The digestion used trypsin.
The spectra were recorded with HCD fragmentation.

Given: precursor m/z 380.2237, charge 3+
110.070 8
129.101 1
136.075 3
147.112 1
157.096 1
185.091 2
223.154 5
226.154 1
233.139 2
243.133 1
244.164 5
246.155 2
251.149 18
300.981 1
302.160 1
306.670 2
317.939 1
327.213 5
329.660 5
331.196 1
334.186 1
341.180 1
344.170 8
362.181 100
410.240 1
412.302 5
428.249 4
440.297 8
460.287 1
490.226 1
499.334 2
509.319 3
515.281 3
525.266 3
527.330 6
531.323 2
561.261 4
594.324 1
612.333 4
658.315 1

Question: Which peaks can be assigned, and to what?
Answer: 129.101 [y1-H2O+]; 147.112 [y1+]; 157.096 [y3-H2O++]; 226.154 [y2-H2O+]; 244.164 [y2+]; 306.670 [y6++]; 327.213 [b3+]; 331.196 [y3+]; 341.180 [y7-H2O++]; 410.240 [y4-H2O+]; 412.302 [a4+]; 428.249 [y4+]; 440.297 [b4+]; 499.334 [a5+]; 509.319 [b5-H2O+]; 515.281 [y5+]; 527.330 [b5+]; 594.324 [y6-H2O+]; 612.333 [y6+]

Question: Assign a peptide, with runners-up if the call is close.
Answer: RIGISPSPSPK, probability 99%

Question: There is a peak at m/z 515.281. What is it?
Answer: Assignment for m/z 515.281: y5+, i.e. the last 5 residues (SPSPK), charge 1+.